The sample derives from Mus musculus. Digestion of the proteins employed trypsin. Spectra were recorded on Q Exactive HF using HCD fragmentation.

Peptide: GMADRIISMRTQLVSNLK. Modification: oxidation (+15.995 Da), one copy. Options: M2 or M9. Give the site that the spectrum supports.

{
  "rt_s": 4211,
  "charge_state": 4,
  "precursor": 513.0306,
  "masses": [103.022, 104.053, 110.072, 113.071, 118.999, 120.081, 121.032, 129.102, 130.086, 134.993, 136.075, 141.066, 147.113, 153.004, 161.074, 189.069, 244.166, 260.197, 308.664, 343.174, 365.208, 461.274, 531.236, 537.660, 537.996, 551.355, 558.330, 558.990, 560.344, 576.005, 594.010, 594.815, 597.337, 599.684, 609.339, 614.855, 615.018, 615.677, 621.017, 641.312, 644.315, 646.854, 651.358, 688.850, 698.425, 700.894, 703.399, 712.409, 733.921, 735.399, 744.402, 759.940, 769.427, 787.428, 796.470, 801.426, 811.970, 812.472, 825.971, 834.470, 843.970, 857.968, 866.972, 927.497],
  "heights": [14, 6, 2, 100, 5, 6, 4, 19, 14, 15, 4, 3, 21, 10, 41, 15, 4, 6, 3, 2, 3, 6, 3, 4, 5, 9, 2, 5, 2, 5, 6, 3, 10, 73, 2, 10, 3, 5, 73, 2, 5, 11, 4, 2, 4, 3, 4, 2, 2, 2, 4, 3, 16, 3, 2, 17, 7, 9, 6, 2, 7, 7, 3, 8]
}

Judged by b2 at 189.069, y16 3+ at 621.017 and y11 2+ at 646.854, the fit is to M9 and not to M2. M9 is the site: GMADRIISM(ox)RTQLVSNLK.

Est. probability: 99%
Fragment ions:
104.053 immonium M
129.102 y1-H2O
130.086 y1-NH3
147.113 y1
161.074 a2
189.069 b2
260.197 y2
343.174 internal ADR
461.274 y4
531.236 b5
558.990 y14 3+
560.344 y5
597.337 y15 3+
614.855 y11-CH4SO 2+
621.017 y16 3+
644.315 b6
646.854 y11 2+
688.850 b12 2+
703.399 y12 2+
759.940 y13 2+